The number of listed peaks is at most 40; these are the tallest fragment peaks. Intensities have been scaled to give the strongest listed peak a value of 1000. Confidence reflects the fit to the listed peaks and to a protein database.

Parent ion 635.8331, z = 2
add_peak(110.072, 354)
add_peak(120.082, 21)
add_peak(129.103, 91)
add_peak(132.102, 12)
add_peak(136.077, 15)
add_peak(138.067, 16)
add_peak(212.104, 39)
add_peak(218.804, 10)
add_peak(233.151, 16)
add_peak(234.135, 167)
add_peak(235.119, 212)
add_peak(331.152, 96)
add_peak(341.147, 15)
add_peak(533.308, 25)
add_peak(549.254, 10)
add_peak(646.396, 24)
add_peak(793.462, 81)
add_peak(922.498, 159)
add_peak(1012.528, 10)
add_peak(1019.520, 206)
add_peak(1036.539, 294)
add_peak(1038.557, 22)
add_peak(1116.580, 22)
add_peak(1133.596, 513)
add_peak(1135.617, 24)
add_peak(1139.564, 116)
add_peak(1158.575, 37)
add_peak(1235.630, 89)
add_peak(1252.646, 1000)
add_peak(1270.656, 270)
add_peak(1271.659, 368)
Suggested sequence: HPNEFIRGSTL
Est. probability: 99%
Alternative assignments: none close
Modified residues: none
Chemical formula: C56H87N17O17
Mass error: +4.0 ppm
Matched intensity: 66%
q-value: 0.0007
Source protein: Coatomer subunit beta (COPB1, P53618)
Protein positions: 111-121
Precursor neutral mass: 1269.652 Da
Order not shown by the fragments: R7-S9
What each peak is:
ion	m/z
y10	1133.596
precursor 13C	1271.659
immonium H	110.072
y9	1036.539
precursor	1270.656
b2	235.119
y9-17	1019.520
y8	922.498
b10	1139.564
b3-18	331.152
y7	793.462
internal-PN	212.104
y5	533.308
y6	646.396
y10-17	1116.580
immonium F	120.082
y2	233.151
internal-PNE	341.147
y1	132.102

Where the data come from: Organism of origin: Homo sapiens. Sample details: extract: MHC class I immunoprecipitated peptides. The samples were not digested with a protease. Instrument: orbitrap.